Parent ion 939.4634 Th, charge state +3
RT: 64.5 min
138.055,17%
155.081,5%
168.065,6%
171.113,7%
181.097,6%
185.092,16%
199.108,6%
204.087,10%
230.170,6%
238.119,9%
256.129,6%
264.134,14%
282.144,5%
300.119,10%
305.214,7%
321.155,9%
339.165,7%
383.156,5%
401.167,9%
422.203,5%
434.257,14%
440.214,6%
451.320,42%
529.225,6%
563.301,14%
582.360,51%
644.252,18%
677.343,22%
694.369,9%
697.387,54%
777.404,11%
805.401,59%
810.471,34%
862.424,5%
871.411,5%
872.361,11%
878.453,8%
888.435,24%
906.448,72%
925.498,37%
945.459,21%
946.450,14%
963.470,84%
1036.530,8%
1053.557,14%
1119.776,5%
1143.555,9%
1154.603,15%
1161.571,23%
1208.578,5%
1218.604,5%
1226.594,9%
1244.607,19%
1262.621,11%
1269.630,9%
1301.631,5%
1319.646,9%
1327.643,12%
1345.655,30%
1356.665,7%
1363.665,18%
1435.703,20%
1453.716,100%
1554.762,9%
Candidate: [+304.2071]-EENQTGPTTTPSDTQDLDMK[+304.2071]
Est. probability: 99%
Modified residues: a TMTpro tag on the N-terminus and a TMTpro tag on K20
Molecular formula: C104[13C]14H192N26[15N]4O46S
Precursor mass error: +0.2 ppm
Order not shown by the fragments: P7-T8
Assignments: {"1453.716": "y10", "963.470": "b6", "906.448": "b5", "805.401": "b4", "697.387": "y3", "582.360": "y2", "451.320": "y1", "925.498": "y5", "810.471": "y4", "1345.655": "b10-H2O", "888.435": "b5-H2O", "1161.571": "b8", "677.343": "b3", "945.459": "b6-H2O", "1435.703": "y10-H2O", "1244.607": "b9-H2O", "644.252": "int PSDTQD", "1363.665": "b10", "185.092": "int PS", "1154.603": "y7", "946.450": "b6-NH3", "1053.557": "y6", "434.257": "b1", "563.301": "b2", "777.404": "a4", "1262.621": "b9", "300.119": "int PSD", "238.119": "int TGP-H2O", "1269.630": "y8", "1143.555": "b8-H2O", "1554.762": "y11", "401.167": "int TPSD", "1036.530": "y6-NH3", "878.453": "a5", "171.113": "int PT-CO", "1356.665": "y9", "305.214": "intact tag", "529.225": "int PSDTQ", "256.129": "int TGP", "181.097": "int PT-H2O", "199.108": "int PT", "155.081": "int GP"}

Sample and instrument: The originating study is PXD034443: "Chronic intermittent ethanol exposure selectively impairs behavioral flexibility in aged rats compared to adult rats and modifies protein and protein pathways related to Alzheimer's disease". In terms of species, the sample is from Rattus norvegicus. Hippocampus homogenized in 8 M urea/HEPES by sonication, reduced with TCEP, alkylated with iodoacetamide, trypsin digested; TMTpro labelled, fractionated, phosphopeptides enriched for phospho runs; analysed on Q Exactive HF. Conditions of this sample: material: hippocampus; time: young adult (8 weeks old at start); tmt mix: ethanol gavage and water gavage rats; fraction: 7. The protease used was trypsin. Instrument of acquisition: Q Exactive HF.